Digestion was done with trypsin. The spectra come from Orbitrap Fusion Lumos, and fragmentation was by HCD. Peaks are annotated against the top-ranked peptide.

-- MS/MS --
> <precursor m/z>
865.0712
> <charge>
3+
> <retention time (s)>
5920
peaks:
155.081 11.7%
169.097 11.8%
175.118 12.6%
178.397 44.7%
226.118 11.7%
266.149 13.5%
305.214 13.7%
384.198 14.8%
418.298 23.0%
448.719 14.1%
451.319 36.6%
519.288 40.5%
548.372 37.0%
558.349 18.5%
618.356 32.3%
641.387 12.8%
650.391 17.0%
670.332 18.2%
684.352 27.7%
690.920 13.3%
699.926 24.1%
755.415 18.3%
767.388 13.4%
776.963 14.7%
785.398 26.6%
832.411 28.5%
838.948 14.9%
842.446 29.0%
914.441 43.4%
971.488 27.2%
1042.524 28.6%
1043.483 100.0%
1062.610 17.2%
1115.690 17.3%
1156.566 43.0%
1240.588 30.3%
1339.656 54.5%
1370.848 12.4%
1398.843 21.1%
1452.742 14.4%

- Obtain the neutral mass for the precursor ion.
  2592.192 Da [(m/z − 1.00728) × 3].

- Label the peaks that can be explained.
  175.118 = y1 +R; 519.288 = y5; 618.356 = y6 +V; 755.415 = y7 +H; 842.446 = y8 +S; 971.488 = y9 +E; 1042.524 = y10 +A; 684.352 = b3 +[TMTpro]-ESY; 785.398 = b4 +T; 914.441 = b5 +E; 1043.483 = b6 +E; 1156.566 = b7 +I; 1240.588 = y12-H3PO4; 1339.656 = y13-H3PO4; 670.332 = y13-H3PO4++; 1452.742 = y14-H3PO4; 767.388 = b4-H2O; 832.411 = prec-H3PO4+++; 305.214 = intact tag

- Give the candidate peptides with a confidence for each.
  [TMTpro]-ESYTEEIVS[Phospho]EAESHVSGISR - high

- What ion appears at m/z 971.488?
  You are looking at y9 at m/z 971.488, which corresponds to the last 9 residues (ESHVSGISR), charge 1+.

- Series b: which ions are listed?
  b3, b4, b5, b6 and b7.

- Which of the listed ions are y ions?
  y1, y5, y6, y7, y8, y9 and y10.

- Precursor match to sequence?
  Calculated m/z: 865.0712; error: 0.0 ppm.